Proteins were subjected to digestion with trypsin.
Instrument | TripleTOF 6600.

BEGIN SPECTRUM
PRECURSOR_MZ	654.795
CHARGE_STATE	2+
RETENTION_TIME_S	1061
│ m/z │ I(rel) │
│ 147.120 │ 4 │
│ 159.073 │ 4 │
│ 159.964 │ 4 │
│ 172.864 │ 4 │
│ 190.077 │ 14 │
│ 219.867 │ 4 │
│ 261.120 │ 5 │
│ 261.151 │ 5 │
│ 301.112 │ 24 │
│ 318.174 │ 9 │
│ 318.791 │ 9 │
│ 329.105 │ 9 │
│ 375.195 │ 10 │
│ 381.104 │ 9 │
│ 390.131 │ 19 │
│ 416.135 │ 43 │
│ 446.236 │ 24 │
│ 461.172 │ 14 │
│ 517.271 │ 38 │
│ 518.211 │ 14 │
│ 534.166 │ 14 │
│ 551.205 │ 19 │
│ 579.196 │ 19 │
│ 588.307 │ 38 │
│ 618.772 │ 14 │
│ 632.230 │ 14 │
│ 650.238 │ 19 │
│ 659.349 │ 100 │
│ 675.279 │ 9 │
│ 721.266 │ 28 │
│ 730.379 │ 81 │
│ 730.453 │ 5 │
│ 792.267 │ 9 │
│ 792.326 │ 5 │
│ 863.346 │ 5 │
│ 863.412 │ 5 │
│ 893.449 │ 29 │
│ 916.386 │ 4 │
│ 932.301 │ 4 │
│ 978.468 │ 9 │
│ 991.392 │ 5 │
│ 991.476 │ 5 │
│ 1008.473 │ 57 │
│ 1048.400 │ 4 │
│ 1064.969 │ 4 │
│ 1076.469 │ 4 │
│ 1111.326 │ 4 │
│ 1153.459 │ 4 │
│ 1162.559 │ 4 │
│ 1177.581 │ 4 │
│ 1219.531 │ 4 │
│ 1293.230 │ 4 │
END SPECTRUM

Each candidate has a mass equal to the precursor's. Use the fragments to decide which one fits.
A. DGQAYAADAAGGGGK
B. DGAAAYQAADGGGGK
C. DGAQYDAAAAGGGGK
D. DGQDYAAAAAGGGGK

Selected: D, DGQDYAAAAAGGGGK.

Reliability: secure, 99%
Marked peaks: 261.151 -> y3 | 318.174 -> y4 | 375.195 -> y5 | 446.236 -> y6 | 517.271 -> y7 | 588.307 -> y8 | 659.349 -> y9 | 730.379 -> y10 | 893.449 -> y11 | 1008.473 -> y12 | 301.112 -> b3 | 416.135 -> b4 | 579.196 -> b5 | 650.238 -> b6 | 721.266 -> b7 | 792.326 -> b8 | 863.346 -> b9 | 991.392 -> b11 | 632.230 -> b6-H2O | 916.386 -> b10-H2O | 551.205 -> a5